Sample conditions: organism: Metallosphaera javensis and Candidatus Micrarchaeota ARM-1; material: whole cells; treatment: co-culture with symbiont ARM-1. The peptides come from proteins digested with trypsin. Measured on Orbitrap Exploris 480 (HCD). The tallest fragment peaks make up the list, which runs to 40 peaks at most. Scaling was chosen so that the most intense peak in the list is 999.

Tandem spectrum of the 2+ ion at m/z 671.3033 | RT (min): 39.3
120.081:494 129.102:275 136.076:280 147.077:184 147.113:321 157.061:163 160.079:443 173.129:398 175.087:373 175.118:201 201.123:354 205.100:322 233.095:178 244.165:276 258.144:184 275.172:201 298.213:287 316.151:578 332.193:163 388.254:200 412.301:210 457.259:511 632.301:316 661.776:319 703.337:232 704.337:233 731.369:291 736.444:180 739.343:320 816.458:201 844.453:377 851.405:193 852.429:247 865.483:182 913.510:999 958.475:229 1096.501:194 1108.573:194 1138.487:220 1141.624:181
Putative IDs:
#1 SSADEIMNYSPK 90%
Modified residues: none
Chemical formula: C56H88N14O22S
Calculated monoisotopic mass: 1340.5918 Da
Error: +0.2 ppm
Explained intensity: 19%
Backbone bonds with an ion: 5 of 11
Neutral mass: 1340.592 Da
Fragment annotation:
| m/z | ion |
|---|---|
| 129.102 | y1-H2O |
| 136.076 | Imm-Y |
| 147.077 | a2 |
| 147.113 | y1 |
| 157.061 | b2-H2O |
| 244.165 | y2 |
| 739.343 | y6 |
| 852.429 | y7 |
| 1096.501 | y9 |